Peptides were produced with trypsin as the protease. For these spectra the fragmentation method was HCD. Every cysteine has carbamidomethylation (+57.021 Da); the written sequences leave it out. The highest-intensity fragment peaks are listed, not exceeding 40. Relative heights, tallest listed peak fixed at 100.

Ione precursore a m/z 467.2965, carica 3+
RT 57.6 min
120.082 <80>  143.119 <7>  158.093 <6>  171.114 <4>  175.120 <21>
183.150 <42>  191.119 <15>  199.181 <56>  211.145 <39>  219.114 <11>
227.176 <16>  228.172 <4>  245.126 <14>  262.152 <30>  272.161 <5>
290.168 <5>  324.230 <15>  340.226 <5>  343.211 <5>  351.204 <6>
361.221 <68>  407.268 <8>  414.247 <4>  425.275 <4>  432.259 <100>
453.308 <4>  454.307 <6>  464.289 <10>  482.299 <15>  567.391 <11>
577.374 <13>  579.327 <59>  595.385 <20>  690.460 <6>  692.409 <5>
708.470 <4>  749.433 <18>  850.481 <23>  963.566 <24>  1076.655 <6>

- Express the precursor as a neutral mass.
  That works out to 1398.868 Da: (m/z − 1.00728) × 3.

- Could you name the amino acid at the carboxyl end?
  Residue: arginine (R).

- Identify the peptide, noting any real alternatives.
  LLPLLTGLFAVSR
Chance of being right: 99%

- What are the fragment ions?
  120.08 F immonium, 143.12 internal GL-CO, 158.09 y1-NH3, 171.11 internal GL, 175.12 y1, 183.15 internal LP-CO, 191.12 internal FA-CO, 199.18 a2, 211.15 internal LP, 219.11 internal FA, 227.18 b2, 245.13 y2-NH3, 262.15 y2, 272.16 internal LTG, 290.17 y5(2+), 324.23 b3, 343.21 y3-H2O, 361.22 y3, 414.25 y4-H2O, 425.28 internal PLLT, 432.26 y4, 482.30 internal PLLTG, 579.33 y5, 595.39 internal PLLTGL, 690.46 b7-H2O, 692.41 y6, 708.47 b7, 749.43 y7, 850.48 y8, 963.57 y9, 1076.66 y10

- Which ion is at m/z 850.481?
  m/z: 850.481 | Ion: y8 | Description: the last 8 residues (TGLFAVSR), charge 1+

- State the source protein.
  Transmembrane protein 79 (TMEM79, Q9BSE2), residues 312 to 324.

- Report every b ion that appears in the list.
  b2, b3 and b7.